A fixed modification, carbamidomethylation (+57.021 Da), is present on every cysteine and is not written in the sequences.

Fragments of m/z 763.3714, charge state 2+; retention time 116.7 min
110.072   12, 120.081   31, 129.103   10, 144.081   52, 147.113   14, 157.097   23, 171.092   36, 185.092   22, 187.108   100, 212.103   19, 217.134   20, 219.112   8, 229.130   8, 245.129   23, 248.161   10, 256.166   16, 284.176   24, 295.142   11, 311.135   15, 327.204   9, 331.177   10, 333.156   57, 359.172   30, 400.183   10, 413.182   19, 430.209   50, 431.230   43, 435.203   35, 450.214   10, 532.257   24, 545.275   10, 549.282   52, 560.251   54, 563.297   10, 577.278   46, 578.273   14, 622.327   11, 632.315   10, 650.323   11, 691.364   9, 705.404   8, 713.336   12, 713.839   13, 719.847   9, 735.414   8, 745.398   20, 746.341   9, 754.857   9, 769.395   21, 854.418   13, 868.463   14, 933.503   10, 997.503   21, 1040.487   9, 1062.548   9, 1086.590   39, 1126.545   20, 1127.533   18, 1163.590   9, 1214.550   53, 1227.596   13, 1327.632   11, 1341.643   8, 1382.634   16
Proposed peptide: SPNTEEVFNM(ox)LTK
Conf.: very likely, 90%
PTMs: oxidation on M10
Molecular formula: C65H104N16O24S
Mass error: +10.0 ppm
Protein match: Transcription elongation factor SPT6 (SUPT6H, A0A8V1AIS5)
Protein positions: 1155-1167
Taxon: Gallus gallus
Residues the ladder does not order: N9-L11
Peak labels: {"120.081": "imm. F", "157.097": "a2", "185.092": "b2", "997.503": "y8", "769.395": "y6", "1126.545": "y9", "147.113": "y1", "868.463": "y7", "1227.596": "y10", "622.327": "y5", "129.103": "y1-18", "933.503": "y8-64", "400.183": "b4", "248.161": "y2", "754.857": "p-17(2+)", "1163.590": "y10-64", "1062.548": "y9-64", "719.847": "y12(2+)", "1341.643": "y11"}

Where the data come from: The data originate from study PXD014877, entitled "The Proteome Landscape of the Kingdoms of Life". Experimental condition: organism: Gallus gallus; fraction: high-pH fraction 7. Digest: trypsin. Spectra from Q Exactive, fragmentation method HCD.